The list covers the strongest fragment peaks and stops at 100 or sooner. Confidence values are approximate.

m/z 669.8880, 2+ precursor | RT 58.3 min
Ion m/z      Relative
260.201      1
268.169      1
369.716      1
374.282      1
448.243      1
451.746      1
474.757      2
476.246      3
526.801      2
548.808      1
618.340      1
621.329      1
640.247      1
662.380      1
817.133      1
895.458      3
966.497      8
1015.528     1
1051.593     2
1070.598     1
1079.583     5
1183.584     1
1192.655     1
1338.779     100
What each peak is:
y2	260.201
b8²⁺	448.243
b9-H2O²⁺	474.757
b8	895.458
b9	966.497
y10-H2O	1051.593
b10	1079.583
b11	1192.655
precursor	1338.779
Candidate: LRPDANVEALLK
Assignment confidence: high
Next best: nothing close
Molecular formula: C59H103N17O18
Error: -3.9 ppm
Explained intensity: 86%
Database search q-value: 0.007
Protein: Outer membrane receptor proteins, mostly Fe transport (SAMN05444388_103225, A0A1M5KUY8)
Observed mass: 1337.761 Da
Order not shown by the fragments: L1-E8

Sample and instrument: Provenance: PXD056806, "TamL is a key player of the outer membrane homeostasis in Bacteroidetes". Source species: Flavobacterium johnsoniae. Sample conditions: medium: CYE medium. The proteins were cleaved with trypsin. Measured on timsTOF Pro.